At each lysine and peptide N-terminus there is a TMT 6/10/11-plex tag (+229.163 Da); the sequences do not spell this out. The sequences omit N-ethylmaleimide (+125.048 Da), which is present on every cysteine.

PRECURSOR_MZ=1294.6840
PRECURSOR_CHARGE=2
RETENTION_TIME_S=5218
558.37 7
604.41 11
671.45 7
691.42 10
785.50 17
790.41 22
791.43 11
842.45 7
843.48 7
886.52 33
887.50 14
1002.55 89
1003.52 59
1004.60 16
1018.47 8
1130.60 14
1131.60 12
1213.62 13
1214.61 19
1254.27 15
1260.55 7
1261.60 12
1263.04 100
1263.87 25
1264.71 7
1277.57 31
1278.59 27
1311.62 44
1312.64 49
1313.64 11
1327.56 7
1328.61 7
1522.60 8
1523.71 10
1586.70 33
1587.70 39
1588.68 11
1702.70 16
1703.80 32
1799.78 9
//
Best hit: AVASLNTPFM(+15.99)PPDPDVSPMK 99%
Modifications: oxidation on M10; Formula: C110[13C]8H188N24[15N]2O34S2; Monoisotopic mass: 2587.3432 Da; Precursor error: +4.0 ppm; Cleavages seen: 11 of 19; Protein: Bifunctional epoxide hydrolase 2 (Ephx2, P34914); Precursor neutral mass: 2587.353 Da; Residues whose order the peaks leave open: A1-S4, P8-F9, P12-D13, P14-D15, P18-K20
Peak assignments:
ion	m/z
b4+	558.37
y3+	604.41
b5+	671.45
y4+	691.42
b6+	785.50
y5+	790.41
y5+ isotope	791.43
b7+	886.52
y7+	1002.55
y7+ isotope	1003.52
b9+	1130.60
b9+ isotope	1131.60
y9+	1214.61
b10-NH3+	1260.55
b10+	1277.57
b10+ isotope	1278.59
y10+	1311.62
b13+	1586.70
y13+	1702.70

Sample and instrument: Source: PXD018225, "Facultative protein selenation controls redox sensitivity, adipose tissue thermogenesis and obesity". Sampled organism(s): Mus musculus. enzyme=trypsin. Measured on LTQ Orbitrap Velos (CID). Expect fragment mass errors of up to 0.5 m/z.